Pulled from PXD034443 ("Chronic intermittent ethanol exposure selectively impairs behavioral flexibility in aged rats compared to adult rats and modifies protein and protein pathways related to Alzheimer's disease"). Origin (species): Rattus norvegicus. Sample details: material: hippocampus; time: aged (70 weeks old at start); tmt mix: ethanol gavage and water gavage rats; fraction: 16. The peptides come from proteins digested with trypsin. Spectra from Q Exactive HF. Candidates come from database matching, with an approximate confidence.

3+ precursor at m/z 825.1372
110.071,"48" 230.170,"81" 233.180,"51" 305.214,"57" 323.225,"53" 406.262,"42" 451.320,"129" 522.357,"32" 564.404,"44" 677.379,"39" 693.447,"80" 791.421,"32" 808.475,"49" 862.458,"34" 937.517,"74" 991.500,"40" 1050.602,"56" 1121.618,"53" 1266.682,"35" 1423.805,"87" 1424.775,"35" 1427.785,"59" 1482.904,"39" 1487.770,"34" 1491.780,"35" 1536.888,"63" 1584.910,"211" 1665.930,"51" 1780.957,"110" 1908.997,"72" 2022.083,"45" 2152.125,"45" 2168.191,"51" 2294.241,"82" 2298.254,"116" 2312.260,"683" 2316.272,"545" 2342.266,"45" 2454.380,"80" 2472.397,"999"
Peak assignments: 451.320 y1; 1780.957 b11; 1423.805 b8; 693.447 y3; 937.517 y5; 1536.888 b9; 305.214 tag ion; 1050.602 y6; 1665.930 b10; 808.475 y4; 564.404 y2; 406.262 b1; 991.500 b7; 677.379 b4; 1482.904 y7; 862.458 b6; 791.421 b5
Sequence: [TMTpro]-TAAENAEK[TMTpro]IEDELK[TMTpro] [very high, 99%]
PTMs: a TMTpro tag on the N-terminus, a TMTpro tag on K8 and a TMTpro tag on K14 | Elemental formula: C89[13C]21H184N20[15N]6O36 | Mass error: +0.2 ppm | Intensity explained: 23% | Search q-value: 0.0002 | Taxon: Rattus norvegicus | Measured neutral mass: 2472.390 Da